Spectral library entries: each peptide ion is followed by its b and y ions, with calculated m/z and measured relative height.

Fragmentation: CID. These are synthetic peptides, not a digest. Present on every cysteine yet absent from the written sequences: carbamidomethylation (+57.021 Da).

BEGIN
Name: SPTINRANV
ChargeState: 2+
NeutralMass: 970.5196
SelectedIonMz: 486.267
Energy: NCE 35
ProductMz   norm. int.  annotation
-----------------------------------
185.092     12          b2
232.129     10          y2
286.140     14          b3
287.159     5           y5^2
335.188     7           b6^2
343.701     5           y6^2
394.225     19          y7^2
399.224     17          b4
427.728     100         b8^2
442.751     33          y8^2
459.267     17          y4
513.267     2           b5
573.310     67          y5
669.368     10          b6
686.394     24          y6
740.405     19          b7
787.442     24          y7
854.448     7           b8
END

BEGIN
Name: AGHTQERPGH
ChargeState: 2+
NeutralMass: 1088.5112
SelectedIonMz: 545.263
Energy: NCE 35
ProductMz   norm. int.  annotation
-----------------------------------
156.077     5           y1
213.098     2           y2
248.119     8           b5^2
266.125     16          b3
298.151     1           y5^2
310.151     30          y3
312.640     2           b6^2
362.180     4           y6^2
367.172     15          b4
390.691     3           b7^2
412.704     5           y7^2
439.217     4           b8^2
466.252     26          y4
467.728     36          b9^2
481.234     100         y8^2
495.231     13          b5
509.744     21          y9^2
595.295     26          y5
624.274     13          b6
723.353     31          y6
780.375     38          b7
824.401     66          y7
877.427     2           b8
934.449     10          b9
END

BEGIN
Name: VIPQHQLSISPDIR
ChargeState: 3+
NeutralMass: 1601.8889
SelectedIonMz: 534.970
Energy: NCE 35
ProductMz   norm. int.  annotation
-----------------------------------
213.160     7           b2
288.203     3           y2
408.740     2           b7^2
452.256     3           b8^2
500.283     6           y4
508.798     2           b9^2
552.314     5           b10^2
587.315     4           y5
658.354     2           b12^2
695.875     100         y12^2
700.399     2           y6
787.431     2           y7
END

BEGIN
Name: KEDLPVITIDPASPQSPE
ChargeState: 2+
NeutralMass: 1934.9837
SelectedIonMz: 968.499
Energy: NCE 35
ProductMz   norm. int.  annotation
-----------------------------------
332.145     6           y3
373.172     1           b3
486.256     10          b4
557.257     37          y5
583.309     3           b5
611.340     3           b11^2
644.289     16          y6
682.377     22          b6
690.374     1           b13^2
715.326     5           y7
738.901     2           b14^2
795.461     100         b7
802.930     3           b15^2
812.378     75          y8
846.446     22          b16^2
894.973     45          b17^2
896.509     15          b8
927.405     59          y9
1009.593    59          b9
1040.490    13          y10
1124.620    82          b10
1141.537    75          y11
1221.672    3           b11
1254.621    27          y12
1292.710    20          b12
1353.690    3           y13
1379.742    49          b13
1450.742    20          y14
1476.794    1           b14
1563.826    2           y15
1604.853    7           b15
1678.853    1           y16
1691.885    16          b16
END

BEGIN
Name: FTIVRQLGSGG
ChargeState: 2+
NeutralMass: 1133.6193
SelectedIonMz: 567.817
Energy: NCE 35
ProductMz   norm. int.  annotation
-----------------------------------
220.093     23          y3
249.123     6           b2
277.114     17          y4
373.221     9           b6^2
387.217     2           y8^2
390.198     60          y5
429.763     4           b7^2
443.759     13          y9^2
458.274     17          b8^2
461.276     6           b4
494.283     23          y10^2
501.790     81          b9^2
518.257     17          y6
530.301     96          b10^2
617.377     2           b5
674.358     2           y7
745.436     100         b6
858.520     68          b7
915.541     94          b8
1002.573    15          b9
END